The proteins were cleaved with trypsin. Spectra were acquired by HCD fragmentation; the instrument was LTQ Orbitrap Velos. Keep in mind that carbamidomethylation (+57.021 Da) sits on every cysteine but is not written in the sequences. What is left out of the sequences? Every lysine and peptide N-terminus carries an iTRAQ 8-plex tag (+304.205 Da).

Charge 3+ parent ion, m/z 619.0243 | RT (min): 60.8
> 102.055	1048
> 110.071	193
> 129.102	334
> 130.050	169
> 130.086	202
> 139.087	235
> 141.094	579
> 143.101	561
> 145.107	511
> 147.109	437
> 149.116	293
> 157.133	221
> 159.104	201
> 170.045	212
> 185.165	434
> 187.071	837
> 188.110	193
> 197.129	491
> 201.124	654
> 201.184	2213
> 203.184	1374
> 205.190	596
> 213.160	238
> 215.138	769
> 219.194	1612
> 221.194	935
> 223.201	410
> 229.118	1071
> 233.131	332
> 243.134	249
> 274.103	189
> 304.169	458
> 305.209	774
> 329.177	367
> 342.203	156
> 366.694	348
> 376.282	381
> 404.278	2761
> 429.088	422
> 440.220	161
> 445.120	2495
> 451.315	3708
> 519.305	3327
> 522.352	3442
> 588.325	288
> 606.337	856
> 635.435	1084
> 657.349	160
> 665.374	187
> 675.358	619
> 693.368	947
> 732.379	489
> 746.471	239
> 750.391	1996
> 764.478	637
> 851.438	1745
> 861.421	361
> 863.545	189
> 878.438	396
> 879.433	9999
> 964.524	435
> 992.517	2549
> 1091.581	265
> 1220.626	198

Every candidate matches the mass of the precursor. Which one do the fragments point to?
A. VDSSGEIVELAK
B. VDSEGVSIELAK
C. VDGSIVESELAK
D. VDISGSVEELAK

Final answer: A, VDSSGEIVELAK.

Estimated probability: 0.99
Peak labels:
102.055 immonium E
185.165 int IV-CO
187.071 int GE
201.124 int VE-CO
213.160 int IV
215.138 int EI-CO
229.118 int VE
243.134 int EI
274.103 int SGE
305.209 cleaved tag
342.203 int EIV
376.282 a1
404.278 b1
451.315 y1
519.305 b2
522.352 y2
588.325 b3-H2O
606.337 b3
635.435 y3
665.374 a4
675.358 b4-H2O
693.368 b4
732.379 b5-H2O
746.471 y4-H2O
750.391 b5
764.478 y4
851.438 a6
861.421 b6-H2O
863.545 y5
879.433 b6
964.524 a7
992.517 b7
1091.581 b8
1220.626 b9